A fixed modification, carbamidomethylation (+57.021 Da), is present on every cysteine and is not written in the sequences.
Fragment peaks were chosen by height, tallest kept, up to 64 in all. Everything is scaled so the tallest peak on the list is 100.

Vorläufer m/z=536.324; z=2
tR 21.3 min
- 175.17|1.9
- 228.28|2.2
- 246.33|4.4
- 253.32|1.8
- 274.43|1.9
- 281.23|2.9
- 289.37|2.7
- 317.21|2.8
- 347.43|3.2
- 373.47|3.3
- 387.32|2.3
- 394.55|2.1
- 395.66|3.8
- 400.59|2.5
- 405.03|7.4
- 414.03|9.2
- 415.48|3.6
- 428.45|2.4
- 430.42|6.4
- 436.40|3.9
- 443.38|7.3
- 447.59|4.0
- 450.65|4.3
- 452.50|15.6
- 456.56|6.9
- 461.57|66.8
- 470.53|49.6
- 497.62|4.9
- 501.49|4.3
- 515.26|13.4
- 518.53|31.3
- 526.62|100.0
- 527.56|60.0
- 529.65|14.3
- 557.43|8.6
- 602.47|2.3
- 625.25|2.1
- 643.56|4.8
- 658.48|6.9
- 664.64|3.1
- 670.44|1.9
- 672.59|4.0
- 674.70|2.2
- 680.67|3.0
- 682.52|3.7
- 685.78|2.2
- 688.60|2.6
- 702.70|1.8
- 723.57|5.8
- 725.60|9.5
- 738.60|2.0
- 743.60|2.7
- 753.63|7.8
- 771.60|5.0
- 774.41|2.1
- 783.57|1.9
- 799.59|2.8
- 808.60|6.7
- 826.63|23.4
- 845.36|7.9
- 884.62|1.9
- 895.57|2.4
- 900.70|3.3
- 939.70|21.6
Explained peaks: {"y_3 +SIK": 347.43, "y_8": 826.63, "y_8^2": 414.03, "b_3 +ASS": 246.33, "b_4 +A": 317.21, "b_5 +L": 430.42, "b_6 +V": 529.65, "b_8 +VP": 725.60, "y_7-17": 738.60, "y_8-18": 808.60, "b_3-18": 228.28, "a_4": 289.37}
Candidates: {"ASSALVVPSIK": "moderate"}

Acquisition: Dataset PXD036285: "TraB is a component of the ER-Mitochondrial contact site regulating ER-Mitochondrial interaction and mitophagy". The sample is from Arabidopsis thaliana. Sample details: material: cell suspension culture; strain: PSB-D. The digesting enzyme was trypsin. Spectra were acquired on LTQ Orbitrap Velos. Expect fragment mass errors of up to 0.5 m/z.